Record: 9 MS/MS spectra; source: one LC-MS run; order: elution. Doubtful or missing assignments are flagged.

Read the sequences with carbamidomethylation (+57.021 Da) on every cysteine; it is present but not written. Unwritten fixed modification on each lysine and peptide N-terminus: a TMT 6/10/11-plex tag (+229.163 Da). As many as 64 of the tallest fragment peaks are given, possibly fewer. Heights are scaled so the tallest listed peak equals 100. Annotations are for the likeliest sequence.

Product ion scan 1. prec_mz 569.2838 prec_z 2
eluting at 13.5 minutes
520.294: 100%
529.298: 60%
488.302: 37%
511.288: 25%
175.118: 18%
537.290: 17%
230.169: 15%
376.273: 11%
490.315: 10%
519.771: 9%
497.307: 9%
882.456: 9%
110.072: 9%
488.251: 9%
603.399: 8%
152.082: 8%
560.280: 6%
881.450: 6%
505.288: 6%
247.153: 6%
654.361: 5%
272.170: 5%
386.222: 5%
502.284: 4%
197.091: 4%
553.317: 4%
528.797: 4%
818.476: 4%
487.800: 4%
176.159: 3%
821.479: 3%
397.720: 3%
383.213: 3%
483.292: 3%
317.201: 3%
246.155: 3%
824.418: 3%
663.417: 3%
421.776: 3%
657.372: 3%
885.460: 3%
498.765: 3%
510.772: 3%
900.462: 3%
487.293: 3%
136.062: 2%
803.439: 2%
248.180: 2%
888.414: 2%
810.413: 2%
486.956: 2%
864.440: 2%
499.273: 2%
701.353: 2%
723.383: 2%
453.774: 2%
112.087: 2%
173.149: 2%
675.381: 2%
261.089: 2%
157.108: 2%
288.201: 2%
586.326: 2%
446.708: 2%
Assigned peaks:
175.12	y1+ +R
246.16	y2+ +A
383.21	y3+ +H
553.32	y5+ +GL
654.36	y6+ +T
317.20	b1+ +S
446.71	b6++
157.11	y1-H2O+
723.38	y7-H3PO4+
386.22	b2-H3PO4+
657.37	b5-H3PO4+
397.72	b6-H3PO4++
520.29	p-H3PO4++
560.28	p-H2O++
110.07	Imm-H
112.09	Imm-R-NH3
230.17	cleaved tag
First choice: SS(ph)TGLHAR
Certainty: fair, 70%
Other possibilities: S(ph)STGLHAR [speculative, 5%]

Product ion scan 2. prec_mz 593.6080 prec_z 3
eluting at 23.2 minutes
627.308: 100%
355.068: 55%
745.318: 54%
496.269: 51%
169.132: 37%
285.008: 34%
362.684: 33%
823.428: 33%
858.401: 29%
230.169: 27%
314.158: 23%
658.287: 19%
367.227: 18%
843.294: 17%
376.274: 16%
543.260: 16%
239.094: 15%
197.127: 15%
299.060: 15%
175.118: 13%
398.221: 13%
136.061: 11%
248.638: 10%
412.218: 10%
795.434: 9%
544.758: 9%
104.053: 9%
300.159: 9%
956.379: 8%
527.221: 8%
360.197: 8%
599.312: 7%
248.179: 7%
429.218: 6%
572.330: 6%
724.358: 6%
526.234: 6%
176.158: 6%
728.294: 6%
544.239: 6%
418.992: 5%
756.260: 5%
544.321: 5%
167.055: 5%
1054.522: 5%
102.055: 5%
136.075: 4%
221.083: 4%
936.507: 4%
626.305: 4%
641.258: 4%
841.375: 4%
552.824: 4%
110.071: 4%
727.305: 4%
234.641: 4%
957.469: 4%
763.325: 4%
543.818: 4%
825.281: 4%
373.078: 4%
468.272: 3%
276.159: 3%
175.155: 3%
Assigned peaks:
175.12	y1+ +R
360.20	y3+ +AN
843.29	y7+
956.38	y8+ +I
367.23	b1+ +H
496.27	b2+ +E
248.64	b2++
627.31	b3+ +M
314.16	b3++
724.36	b4+ +P
362.68	b4++
823.43	b5+ +V
412.22	b5++
936.51	b6+ +I
429.22	y4-H2O+
543.26	y5-H2O+
544.24	y5-NH3+
658.29	y6-H2O+
745.32	y7-H3PO4+
825.28	y7-H2O+
858.40	y8-H3PO4+
957.47	y9-H3PO4+
1054.52	y10-H3PO4+
468.27	a2+
599.31	a3+
795.43	a5+
169.13	int PV-CO
197.13	int PV
102.06	Imm-E
104.05	Imm-M
110.07	Imm-H
230.17	cleaved tag
First choice: HEMPVIS(ph)N(deam)NSANR
Certainty: tentative, 40%

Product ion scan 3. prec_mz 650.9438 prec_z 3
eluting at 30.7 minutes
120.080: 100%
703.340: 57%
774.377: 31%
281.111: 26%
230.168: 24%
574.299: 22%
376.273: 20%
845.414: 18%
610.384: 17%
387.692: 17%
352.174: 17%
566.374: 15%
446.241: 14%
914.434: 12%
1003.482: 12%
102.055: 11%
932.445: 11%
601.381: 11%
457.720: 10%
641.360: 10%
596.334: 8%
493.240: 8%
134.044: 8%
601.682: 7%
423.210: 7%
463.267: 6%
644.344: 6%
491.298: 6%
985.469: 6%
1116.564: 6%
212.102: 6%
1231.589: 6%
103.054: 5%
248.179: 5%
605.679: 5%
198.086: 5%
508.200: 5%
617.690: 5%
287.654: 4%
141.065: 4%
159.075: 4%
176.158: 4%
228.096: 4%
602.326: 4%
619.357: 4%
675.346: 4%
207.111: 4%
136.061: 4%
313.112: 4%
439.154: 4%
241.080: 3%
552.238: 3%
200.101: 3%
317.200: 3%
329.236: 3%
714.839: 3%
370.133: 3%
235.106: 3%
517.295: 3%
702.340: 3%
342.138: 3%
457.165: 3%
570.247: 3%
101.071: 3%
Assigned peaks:
134.04	y1+ +D
281.11	y2+ +F
317.20	b1+ +S
446.24	b2+ +E
574.30	b3+ +Q
703.34	b4+ +E
774.38	b5+ +A
845.41	b6+ +A
932.45	b7+ +S
1003.48	b8+ +A
1116.56	b9+ +L
1231.59	b10+ +D
508.20	y5-H3PO4+
914.43	b7-H2O+
985.47	b8-H2O+
675.35	a4+
141.07	int AS-H2O
159.08	int AS
207.11	int SF-CO
235.11	int SF
101.07	Imm-Q
102.06	Imm-E
120.08	Imm-F
230.17	cleaved tag
First choice: SEQEAASALDNT(ph)GSFD
Certainty: fair, 80%
Other possibilities: SEQEAASALDNTGS(ph)FD [speculative, 15%]
Protein's organism: Clostridium acetobutylicum

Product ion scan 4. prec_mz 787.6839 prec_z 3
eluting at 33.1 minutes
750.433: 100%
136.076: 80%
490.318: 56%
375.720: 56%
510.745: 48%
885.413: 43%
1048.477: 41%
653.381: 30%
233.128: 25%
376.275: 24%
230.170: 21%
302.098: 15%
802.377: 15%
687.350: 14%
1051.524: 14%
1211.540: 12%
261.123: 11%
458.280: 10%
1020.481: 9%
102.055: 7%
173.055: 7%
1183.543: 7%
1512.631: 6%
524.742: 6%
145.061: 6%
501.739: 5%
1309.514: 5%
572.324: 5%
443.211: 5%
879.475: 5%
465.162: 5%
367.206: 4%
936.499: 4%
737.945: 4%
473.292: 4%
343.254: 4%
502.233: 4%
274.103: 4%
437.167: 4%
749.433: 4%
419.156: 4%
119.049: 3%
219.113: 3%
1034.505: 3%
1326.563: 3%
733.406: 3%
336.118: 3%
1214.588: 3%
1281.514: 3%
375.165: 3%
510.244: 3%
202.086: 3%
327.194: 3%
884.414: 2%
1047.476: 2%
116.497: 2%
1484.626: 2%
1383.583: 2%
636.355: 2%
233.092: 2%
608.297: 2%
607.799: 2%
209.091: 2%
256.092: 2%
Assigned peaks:
376.28	y1+ +K
490.32	y2+ +N
653.38	y3+ +Y
327.19	y3++
750.43	y4+ +P
375.72	y4++
879.48	y5+ +E
936.50	y6+ +G
1051.52	y7+ +N(deam)
1214.59	y8+ +Y
607.80	y8++
343.25	b1+ +L
458.28	b2+ +D
572.32	b3+ +N
687.35	b4+ +D
802.38	b5+ +D
1309.51	b8+ +T(ph)YY
473.29	y2-NH3+
636.36	y3-NH3+
733.41	y4-NH3+
367.21	y4-NH3++
1034.51	y7-NH3+
885.41	b6-H3PO4+
1048.48	b7-H3PO4+
1211.54	b8-H3PO4+
1326.56	b9-H3PO4+
1383.58	b10-H3PO4+
1512.63	b11-H3PO4+
1281.51	a8+
145.06	int N(deam)G-CO
173.06	int N(deam)G
233.13	int PY-CO
261.12	int PY
302.10	int N(deam)GE
336.12	int YN(deam)G
375.17	int PYN
465.16	int YN(deam)GE
102.06	Imm-E
136.08	Imm-Y
230.17	cleaved tag
608.30	y8++ isotope
First choice: LDNDDT(ph)YYN(deam)GEPYNK via the M+1 peak
Certainty: good, 90%
Theoretical neutral mass: 2359.0299 Da; Protein's organism: Clostridium acetobutylicum

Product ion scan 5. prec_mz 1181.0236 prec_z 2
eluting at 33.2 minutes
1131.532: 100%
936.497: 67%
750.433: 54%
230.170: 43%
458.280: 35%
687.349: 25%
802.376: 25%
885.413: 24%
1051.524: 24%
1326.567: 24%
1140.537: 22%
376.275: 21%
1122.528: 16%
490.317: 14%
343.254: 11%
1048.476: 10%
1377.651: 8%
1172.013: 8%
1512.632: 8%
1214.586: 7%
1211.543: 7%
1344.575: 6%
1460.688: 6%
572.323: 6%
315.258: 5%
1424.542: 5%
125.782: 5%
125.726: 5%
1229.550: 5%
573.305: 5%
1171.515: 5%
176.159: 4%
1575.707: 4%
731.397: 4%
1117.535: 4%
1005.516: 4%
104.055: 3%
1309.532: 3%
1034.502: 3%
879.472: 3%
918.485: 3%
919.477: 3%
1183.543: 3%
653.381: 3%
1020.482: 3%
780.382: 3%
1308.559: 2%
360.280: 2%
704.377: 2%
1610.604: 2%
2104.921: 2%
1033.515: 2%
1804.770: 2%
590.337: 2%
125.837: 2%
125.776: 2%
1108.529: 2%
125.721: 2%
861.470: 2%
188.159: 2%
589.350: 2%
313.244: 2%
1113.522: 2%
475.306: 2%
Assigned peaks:
376.28	y1+ +K
490.32	y2+ +N
653.38	y3+ +Y
750.43	y4+ +P
879.47	y5+ +E
936.50	y6+ +G
1051.52	y7+ +N(deam)
343.25	b1+ +L
458.28	b2+ +D
572.32	b3+ +N
687.35	b4+ +D
802.38	b5+ +D
1424.54	b9+
1610.60	b11+ +GE
861.47	y5-H2O+
918.49	y6-H2O+
919.48	y6-NH3+
1033.52	y7-H2O+
1034.50	y7-NH3+
885.41	b6-H2O+
1048.48	b7-H2O+
315.26	a1+
1131.53	p-H3PO4++
1171.52	p-H2O++
1172.01	p-NH3++
230.17	cleaved tag
First choice: LDNDDTYY(ph)N(deam)GEPYNK via the M+1 peak
Certainty: good, 90%
Theoretical neutral mass: 2359.0299 Da; Protein's organism: Clostridium acetobutylicum

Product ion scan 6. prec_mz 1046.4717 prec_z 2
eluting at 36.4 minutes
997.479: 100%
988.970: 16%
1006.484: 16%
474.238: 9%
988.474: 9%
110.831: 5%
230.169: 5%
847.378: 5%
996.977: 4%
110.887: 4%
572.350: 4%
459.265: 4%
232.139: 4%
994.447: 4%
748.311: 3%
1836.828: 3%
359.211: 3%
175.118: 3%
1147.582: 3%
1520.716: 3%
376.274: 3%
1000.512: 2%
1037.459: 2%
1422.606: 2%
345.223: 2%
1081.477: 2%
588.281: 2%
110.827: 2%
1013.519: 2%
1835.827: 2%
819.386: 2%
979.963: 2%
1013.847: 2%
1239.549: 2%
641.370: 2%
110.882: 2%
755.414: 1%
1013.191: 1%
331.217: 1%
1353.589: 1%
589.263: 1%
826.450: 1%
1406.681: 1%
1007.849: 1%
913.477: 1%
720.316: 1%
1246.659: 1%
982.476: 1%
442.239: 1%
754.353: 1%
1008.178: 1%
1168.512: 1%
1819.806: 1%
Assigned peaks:
175.12	y1+ +R
232.14	y2+ +G
345.22	y3+ +I
459.27	y4+ +N
572.35	y5+ +I
359.21	b1+ +E
474.24	b2+ +N(deam)
588.28	b3+ +N
748.31	b4+ +C
847.38	b5+ +V
994.45	b6+ +F
442.24	y4-NH3+
641.37	y6-H2O+
755.41	y7-H2O+
826.45	y8-H2O+
913.48	y9-H2O+
1000.51	y10-H3PO4+
1147.58	y11-H3PO4+
1246.66	y12-H3PO4+
1406.68	y13-H3PO4+
1520.72	y14-H3PO4+
1422.61	b11-H3PO4+
331.22	a1+
720.32	a4+
819.39	a5+
997.48	p-H3PO4++
1037.46	p-H2O++
230.17	cleaved tag
First choice: EN(deam)NCVFS(ph)SANSINIGR
Certainty: good, 90%
Theoretical neutral mass: 2090.9295 Da; Protein's organism: Clostridium acetobutylicum

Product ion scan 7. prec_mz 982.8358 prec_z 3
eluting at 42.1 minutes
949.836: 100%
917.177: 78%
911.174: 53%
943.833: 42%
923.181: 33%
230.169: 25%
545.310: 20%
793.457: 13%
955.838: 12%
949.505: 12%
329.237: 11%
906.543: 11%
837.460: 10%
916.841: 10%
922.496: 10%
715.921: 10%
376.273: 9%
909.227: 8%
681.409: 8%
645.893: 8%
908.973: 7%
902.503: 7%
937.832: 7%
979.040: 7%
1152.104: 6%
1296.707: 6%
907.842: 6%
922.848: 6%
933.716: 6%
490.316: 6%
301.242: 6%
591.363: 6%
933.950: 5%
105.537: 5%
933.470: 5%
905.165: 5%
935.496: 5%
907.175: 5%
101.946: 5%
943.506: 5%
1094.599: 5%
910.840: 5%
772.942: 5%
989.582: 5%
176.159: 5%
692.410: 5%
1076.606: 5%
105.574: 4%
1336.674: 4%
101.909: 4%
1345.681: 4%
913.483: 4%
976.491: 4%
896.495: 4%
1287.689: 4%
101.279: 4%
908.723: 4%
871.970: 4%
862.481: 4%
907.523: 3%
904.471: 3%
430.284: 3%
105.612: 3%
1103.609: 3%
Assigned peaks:
376.27	y1+ +K
490.32	y2+ +N
591.36	y3+ +T
692.41	y4+ +T
793.46	y5+ +T
906.54	y6+ +I
329.24	b1+ +V
430.28	b2+ +T
545.31	b3+ +D
862.48	b6+ +FGI
645.89	b8++ +AK
681.41	b9++ +A
989.58	y7-H3PO4+
1076.61	y8-H3PO4+
1152.10	y17-H3PO4++
715.92	b10-H3PO4++
772.94	b11-H3PO4++
837.46	b12-H3PO4++
301.24	a1+
949.84	p-H3PO4+++
976.49	p-H2O+++
230.17	cleaved tag
First choice: VTDFGIAKAS(ph)NEST(ph)ITTTNK via the M+1 peak
Certainty: fair, 75%
Other possibilities: VTDFGIAKAS(ph)NES(ph)TITTTNK via the M+1 peak [speculative, 25%]
Protein's organism: Clostridium acetobutylicum

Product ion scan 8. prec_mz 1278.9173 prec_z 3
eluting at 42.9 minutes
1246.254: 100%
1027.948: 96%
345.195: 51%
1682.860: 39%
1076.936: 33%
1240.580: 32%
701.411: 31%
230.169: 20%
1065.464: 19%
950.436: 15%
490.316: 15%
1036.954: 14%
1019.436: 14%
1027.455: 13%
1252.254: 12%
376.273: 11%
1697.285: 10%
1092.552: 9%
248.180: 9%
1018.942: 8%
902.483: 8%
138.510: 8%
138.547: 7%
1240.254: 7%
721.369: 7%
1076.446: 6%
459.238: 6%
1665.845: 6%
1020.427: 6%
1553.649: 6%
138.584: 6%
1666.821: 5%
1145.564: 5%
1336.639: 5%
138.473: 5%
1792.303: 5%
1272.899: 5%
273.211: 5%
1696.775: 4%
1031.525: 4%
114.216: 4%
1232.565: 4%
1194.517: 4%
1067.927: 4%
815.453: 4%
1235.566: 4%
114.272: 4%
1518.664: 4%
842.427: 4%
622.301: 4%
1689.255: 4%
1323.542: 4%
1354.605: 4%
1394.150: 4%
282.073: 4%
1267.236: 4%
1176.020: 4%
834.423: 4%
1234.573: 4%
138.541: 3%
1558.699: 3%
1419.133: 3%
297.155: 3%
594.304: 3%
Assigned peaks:
376.27	y1+ +K
490.32	y2+ +N
701.41	y4+ +PN
815.45	y5+ +N
902.48	y6+ +S
1031.53	y7+ +E
1145.56	y8+ +N
1682.86	y13+
1092.55	y17++
345.20	b1+ +N(deam)
459.24	b2+ +N
622.30	b3+ +Y
721.37	b4+ +V
950.44	b6+ +ND
1065.46	b7+ +D
1323.54	b9+ +EE
1076.94	b15++
1665.85	y13-NH3+
1336.64	y21-H3PO4++
1394.15	y22-H3PO4++
1696.78	y27-H3PO4++
1553.65	b11-H3PO4+
1027.95	b15-H3PO4++
1067.93	b15-H2O++
1176.02	b18-H3PO4++
1232.57	b19-H3PO4++
1518.66	b24-H3PO4++
594.30	a3+
1246.25	p-H3PO4+++
1272.90	p-H2O+++
297.16	int PAQ
230.17	cleaved tag
1697.29	y27-H3PO4++ isotope
First choice: N(deam)NYVNDDEEFT(ph)RVMDPAQIQNESNPNNK
Certainty: good, 90%
Theoretical neutral mass: 3833.7246 Da; Protein's organism: Clostridium acetobutylicum

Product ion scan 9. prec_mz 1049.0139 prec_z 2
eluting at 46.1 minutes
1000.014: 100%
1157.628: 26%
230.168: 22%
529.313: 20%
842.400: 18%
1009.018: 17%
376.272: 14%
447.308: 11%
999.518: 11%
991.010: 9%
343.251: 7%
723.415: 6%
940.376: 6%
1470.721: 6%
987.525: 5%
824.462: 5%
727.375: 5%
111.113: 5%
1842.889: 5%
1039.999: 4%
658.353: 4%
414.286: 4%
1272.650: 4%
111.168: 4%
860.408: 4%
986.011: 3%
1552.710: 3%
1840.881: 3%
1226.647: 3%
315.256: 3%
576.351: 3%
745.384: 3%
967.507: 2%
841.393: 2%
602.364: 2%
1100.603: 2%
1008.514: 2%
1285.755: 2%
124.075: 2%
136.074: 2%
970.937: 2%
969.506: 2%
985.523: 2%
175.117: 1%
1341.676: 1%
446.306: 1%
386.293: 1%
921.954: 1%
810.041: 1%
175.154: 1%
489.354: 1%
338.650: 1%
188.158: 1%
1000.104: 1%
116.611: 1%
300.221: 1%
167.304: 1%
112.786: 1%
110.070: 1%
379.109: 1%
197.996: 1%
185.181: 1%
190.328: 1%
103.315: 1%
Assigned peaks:
376.27	y1+ +K
447.31	y2+ +A
576.35	y3+ +E
723.42	y4+ +F
824.46	y5+ +T
987.53	y6+ +Y
1100.60	y7+ +I
1157.63	y8+ +G
1272.65	y9+ +N(deam)
343.25	b1+ +L
414.29	b2+ +A
529.31	b3+ +D
658.35	b4+ +E
940.38	b6+ +S(ph)N(deam)
969.51	y6-H2O+
1341.68	y10-H3PO4+
1470.72	y11-H3PO4+
727.38	b5-H3PO4+
842.40	b6-H3PO4+
1552.71	b12-H3PO4+
315.26	a1+
386.29	a2+
1000.01	p-H3PO4++
1040.00	p-H2O++
136.07	Imm-Y
230.17	cleaved tag
First choice: LADES(ph)N(deam)GIYTFEAK
Certainty: good, 90%
Theoretical neutral mass: 2096.0121 Da; Protein's organism: Clostridium acetobutylicum

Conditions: The sample derives from Clostridium acetobutylicum. The sample was digested using trypsin. Which instrument and fragmentation? Q Exactive and HCD.